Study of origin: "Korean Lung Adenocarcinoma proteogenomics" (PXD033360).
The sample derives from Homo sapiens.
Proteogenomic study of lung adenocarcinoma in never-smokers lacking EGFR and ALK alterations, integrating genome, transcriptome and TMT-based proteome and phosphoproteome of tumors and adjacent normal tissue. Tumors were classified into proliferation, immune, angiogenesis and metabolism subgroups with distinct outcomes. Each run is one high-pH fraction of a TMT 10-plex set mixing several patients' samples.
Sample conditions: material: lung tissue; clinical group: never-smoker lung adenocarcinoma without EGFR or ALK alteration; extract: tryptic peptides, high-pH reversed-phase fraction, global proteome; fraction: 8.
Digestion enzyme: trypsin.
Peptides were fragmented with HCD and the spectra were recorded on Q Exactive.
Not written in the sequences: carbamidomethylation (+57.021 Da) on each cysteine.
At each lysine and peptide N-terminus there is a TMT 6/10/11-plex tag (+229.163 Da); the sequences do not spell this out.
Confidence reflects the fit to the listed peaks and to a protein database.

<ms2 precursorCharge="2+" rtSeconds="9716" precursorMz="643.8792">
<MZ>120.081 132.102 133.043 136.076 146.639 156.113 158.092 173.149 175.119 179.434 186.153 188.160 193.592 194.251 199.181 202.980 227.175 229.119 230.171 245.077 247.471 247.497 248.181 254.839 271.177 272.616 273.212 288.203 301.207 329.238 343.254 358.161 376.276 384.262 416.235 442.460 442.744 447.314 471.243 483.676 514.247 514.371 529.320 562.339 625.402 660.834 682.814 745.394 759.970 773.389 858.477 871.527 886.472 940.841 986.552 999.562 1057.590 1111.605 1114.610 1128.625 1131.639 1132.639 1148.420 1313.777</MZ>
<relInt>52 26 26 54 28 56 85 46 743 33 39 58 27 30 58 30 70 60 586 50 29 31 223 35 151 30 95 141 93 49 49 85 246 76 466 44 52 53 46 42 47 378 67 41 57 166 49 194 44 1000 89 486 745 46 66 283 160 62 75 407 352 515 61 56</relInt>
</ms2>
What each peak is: 773.389: b5 | 886.472: b6 | 175.119: y1 | 230.171: whole tag | 871.527: y7 | 416.235: b2 | 514.371: y4 | 999.562: b7 | 745.394: a5 | 271.177: y2-NH3 | 288.203: y2 | 273.212: a1 | 301.207: b1 | 858.477: a6 | 358.161: internal LDE | 158.092: y1-NH3 | 384.262: y3-NH3 | 227.175: internal LL | 529.320: b3 | 986.552: y8 | 229.119: internal DL | 199.181: internal LL-CO | 625.402: y5-H2O | 245.077: internal DE | 471.243: internal LDEL
Ranked matches:
1. ADLDELLIR, near certain, 99%
Molecular formula: C54[13C]4H100N13[15N]O18
Share of listed intensity explained: 64%
Backbone bonds with an ion: 7 of 8
Protein match: Basement membrane-specific heparan sulfate proteoglycan core protein (HSPG2, P98160)
Precursor neutral mass: 1285.744 Da
Residues the ladder does not order: D4-E5